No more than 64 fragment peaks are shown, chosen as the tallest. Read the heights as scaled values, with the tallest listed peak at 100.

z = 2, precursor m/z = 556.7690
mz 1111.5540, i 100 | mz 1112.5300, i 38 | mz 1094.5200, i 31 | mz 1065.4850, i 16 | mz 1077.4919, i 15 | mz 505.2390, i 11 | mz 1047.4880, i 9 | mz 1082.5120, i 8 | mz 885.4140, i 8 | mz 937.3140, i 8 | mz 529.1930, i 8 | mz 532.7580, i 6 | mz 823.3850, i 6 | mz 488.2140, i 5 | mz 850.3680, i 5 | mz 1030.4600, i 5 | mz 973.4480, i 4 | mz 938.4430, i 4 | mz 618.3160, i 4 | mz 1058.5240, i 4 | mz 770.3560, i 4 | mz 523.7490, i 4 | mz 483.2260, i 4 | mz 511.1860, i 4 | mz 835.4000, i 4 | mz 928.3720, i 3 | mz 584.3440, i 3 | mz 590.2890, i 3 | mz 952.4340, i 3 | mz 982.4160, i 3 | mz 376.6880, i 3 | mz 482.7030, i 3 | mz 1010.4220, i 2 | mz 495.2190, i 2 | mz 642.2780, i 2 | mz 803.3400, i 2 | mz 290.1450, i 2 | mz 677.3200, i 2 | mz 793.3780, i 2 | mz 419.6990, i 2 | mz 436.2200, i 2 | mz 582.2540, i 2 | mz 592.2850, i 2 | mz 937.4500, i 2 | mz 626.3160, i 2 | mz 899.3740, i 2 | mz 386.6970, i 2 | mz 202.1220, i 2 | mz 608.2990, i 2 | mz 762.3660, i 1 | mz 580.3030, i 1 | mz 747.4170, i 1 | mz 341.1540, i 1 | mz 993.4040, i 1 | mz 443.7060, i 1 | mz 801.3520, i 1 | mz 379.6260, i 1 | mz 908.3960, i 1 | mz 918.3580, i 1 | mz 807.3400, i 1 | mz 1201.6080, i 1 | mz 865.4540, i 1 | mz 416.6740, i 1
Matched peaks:
y2 +DR	290.1450
y4 +SQ	505.2390
y5 +L	618.3160
y7 +D[Cation:Al]K	885.4140
b4	495.2190
b5 +L	608.2990
b7 +SQ	823.3850
y4-NH3	488.2140
y8-NH3	982.4160
b5-H2O	590.2890
b6-H2O	677.3200
a5	580.3030
precursor	1112.5300
Candidates, best first:
* INDKLSQDR with an aluminium ion in place of three protons (+23.958 Da) (unlocalised) (prob. 40%)
Measured neutral mass: 1111.523 Da

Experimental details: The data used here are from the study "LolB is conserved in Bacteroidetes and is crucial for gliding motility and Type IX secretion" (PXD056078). This one is from Flavobacterium johnsoniae. Digest: trypsin. Instrument: timsTOF Pro.